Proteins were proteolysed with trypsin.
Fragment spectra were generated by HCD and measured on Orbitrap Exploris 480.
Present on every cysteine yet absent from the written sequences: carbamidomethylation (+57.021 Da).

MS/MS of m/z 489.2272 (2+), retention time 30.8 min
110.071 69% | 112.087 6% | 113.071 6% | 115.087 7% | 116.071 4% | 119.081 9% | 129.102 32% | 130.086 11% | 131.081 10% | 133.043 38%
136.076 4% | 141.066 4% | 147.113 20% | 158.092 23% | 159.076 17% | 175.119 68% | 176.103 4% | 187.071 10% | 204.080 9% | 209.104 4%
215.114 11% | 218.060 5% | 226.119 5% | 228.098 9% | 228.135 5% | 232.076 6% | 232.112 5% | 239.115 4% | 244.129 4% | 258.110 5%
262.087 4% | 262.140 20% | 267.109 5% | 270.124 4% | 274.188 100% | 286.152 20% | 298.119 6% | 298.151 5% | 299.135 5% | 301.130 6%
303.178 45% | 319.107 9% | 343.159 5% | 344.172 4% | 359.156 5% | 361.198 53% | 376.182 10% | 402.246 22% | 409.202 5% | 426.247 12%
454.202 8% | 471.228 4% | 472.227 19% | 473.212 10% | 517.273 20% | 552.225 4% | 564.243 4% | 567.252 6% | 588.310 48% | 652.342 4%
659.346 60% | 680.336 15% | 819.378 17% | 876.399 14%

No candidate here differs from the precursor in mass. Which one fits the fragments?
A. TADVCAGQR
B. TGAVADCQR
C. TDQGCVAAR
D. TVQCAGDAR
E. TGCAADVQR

It's E: TGCAADVQR. Matched fragment ions of the b and y series: 3 for A, 5 for B, 2 for C, 2 for D and 10 for E.

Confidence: very high
Fragment ions:
112.087	Imm-R-NH3
131.081	a2
133.043	Imm-C(cam)
141.066	b2-H2O
158.092	y1-NH3
159.076	b2
175.119	y1
258.110	int(AAD)
286.152	y2-NH3
303.178	y2
319.107	b3
343.159	int(DVQ)
402.246	y3
517.273	y4
588.310	y5
659.346	y6
819.378	y7
876.399	y8